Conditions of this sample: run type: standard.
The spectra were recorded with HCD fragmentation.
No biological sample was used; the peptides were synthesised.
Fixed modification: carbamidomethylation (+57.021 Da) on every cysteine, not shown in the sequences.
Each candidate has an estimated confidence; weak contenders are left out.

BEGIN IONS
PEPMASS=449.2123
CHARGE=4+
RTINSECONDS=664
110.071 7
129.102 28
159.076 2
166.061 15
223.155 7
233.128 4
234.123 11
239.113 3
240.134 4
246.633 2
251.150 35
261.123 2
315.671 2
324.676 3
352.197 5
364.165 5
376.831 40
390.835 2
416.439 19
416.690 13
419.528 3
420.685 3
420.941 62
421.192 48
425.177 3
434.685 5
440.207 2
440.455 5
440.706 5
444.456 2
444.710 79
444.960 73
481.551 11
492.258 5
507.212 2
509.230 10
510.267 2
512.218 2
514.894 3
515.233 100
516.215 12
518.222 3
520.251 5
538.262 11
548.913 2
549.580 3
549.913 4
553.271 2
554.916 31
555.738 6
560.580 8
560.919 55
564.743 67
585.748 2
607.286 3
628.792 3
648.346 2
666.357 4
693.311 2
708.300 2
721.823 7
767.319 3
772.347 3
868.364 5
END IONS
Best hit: IHTGEKPYTCDKCGK - secure
Matched intensity: 83%
Order not shown by the fragments: C13-G14
Peak labels: immonium H at 110.071, y1-H2O at 129.102, internal TG at 159.076, a2 at 223.155, internal PY-CO at 233.128, internal HT at 239.113, y4++ at 246.633, b2 at 251.150, internal PY at 261.123, b6-H2O++ at 324.676, b3 at 352.197, y3 at 364.165, y9+++ at 376.831, y10+++ at 419.528, y14++++ at 420.941, y14++++ isotope at 421.192, internal HTGE at 425.177, y7++ at 434.685, precursor-H2O++++ at 444.710, precursor-NH3++++ at 444.960, y12+++ at 481.551, y4 at 492.258, y8-H2O++ at 507.212, a5 at 510.267, y13+++ at 515.233, y8++ at 516.215, b5-H2O at 520.251, b5 at 538.262, b14+++ at 549.913, y9-H2O++ at 555.738, y14+++ at 560.919, y9++ at 564.743, y5 at 607.286, y10++ at 628.792, b6-H2O at 648.346, b6 at 666.357, y11++ at 693.311, y12++ at 721.823, y6 at 767.319, y13++ at 772.347, y7 at 868.364